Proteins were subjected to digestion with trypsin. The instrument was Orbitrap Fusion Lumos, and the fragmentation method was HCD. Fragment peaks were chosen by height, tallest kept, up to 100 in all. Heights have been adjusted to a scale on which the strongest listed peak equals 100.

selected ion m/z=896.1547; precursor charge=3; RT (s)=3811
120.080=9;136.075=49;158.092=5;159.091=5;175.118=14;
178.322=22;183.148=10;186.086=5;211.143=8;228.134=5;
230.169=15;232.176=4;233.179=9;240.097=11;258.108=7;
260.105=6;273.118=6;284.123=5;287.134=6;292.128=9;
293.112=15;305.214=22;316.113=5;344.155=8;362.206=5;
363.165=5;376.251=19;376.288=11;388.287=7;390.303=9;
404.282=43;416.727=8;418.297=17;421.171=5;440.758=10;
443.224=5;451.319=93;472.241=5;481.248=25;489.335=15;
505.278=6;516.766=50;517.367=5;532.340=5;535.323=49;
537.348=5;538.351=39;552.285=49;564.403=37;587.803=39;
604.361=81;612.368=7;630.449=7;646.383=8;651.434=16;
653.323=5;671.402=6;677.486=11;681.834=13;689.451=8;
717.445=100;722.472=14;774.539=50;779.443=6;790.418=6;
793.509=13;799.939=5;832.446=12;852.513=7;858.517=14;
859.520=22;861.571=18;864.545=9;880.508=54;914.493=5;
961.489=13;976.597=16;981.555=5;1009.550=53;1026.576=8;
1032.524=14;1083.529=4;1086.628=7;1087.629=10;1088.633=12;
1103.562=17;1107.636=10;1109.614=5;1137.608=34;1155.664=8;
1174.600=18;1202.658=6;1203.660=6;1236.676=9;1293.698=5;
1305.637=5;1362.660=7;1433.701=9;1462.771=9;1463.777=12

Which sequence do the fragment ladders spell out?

Taking the precursor at m/z 896.1547 with its charge of 3+, we get a neutral mass of 2685.442 Da.

Starting from water plus a proton (19.018), the y series reads from the C-terminus:
y1 451.319: +432.301 = K(+304.21)
y2 564.403: +113.084 = L/I
y3 677.486: +113.083 = L/I
y4 774.539: +97.053 = P
y5 861.571: +87.032 = S
y6 976.597: +115.026 = D
y7 1107.636: +131.039 = M
Step from the final y ion to the whole peptide (MH+): 1578.81 = residues not identified by this step

b series read N-terminus first; origin at a proton (1.007):
b1 376.251: +375.244 = A with the terminal +304.21
b2 489.335: +113.084 = L/I
b3 604.361: +115.026 = D
b4 717.445: +113.084 = L/I
b5 880.508: +163.063 = Y
b6 1009.550: +129.042 = E
b7 1137.608: +128.058 = Q
b8 1236.676: +99.068 = V
b9 1293.698: +57.022 = G

Across the two ladders, b 1293.698 to the complement of y 1107.636: 286.12 = residues not identified by this step

These singly charged ions give only part of the sequence: (tmtpro)-ALDLYEQVG<286.12>MDSPLLK(tmtpro). Any L could be I.

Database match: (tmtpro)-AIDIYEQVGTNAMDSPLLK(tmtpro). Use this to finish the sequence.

TNA accounts for the 286.12 gap (calc. 286.128).
Total: 2685.454 Da calculated, 2685.442 Da from the precursor.

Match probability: 99%
Annotation: 136.075 is Imm-Y | 158.092 is NA-28 internal | 183.148 is PL-28 internal | 186.086 is NA internal | 211.143 is PL internal | 228.134 is QV internal | 240.097 is EQ-18 internal | 258.108 is EQ internal | 273.118 is GTN internal | 287.134 is TNA internal | 293.112 is YE internal | 305.214 is whole tag | 344.155 is GTNA internal | 376.251 is b1 | 421.171 is YEQ internal | 451.319 is y1 | 489.335 is b2 | 564.403 is y2 | 604.361 is b3 | 677.486 is y3 | 689.451 is a4 | 717.445 is b4 | 774.539 is y4 | 852.513 is a5 | 861.571 is y5 | 880.508 is b5 | 976.597 is y6 | 981.555 is a6 | 1009.550 is b6 | 1107.636 is y7 | 1109.614 is a7 | 1137.608 is b7 | 1236.676 is b8 | 1293.698 is b9
Probably co-isolated: (tmtpro)-NINADEAAAMGAVYQAAALSK(tmtpro)/3 at m/z 896.48, with 532.340 is b2 | 538.351 is y2 | 646.383 is b3 | 651.434 is y3 | 722.472 is y4 | 793.509 is y5 | 832.446 is b5 | 864.545 is y6 | 961.489 is b6 | 1032.524 is b7 | 1103.562 is b8 | 1155.664 is y8 | 1174.600 is b9 | 1305.637 is b10 | 1362.660 is b11 | 1433.701 is b12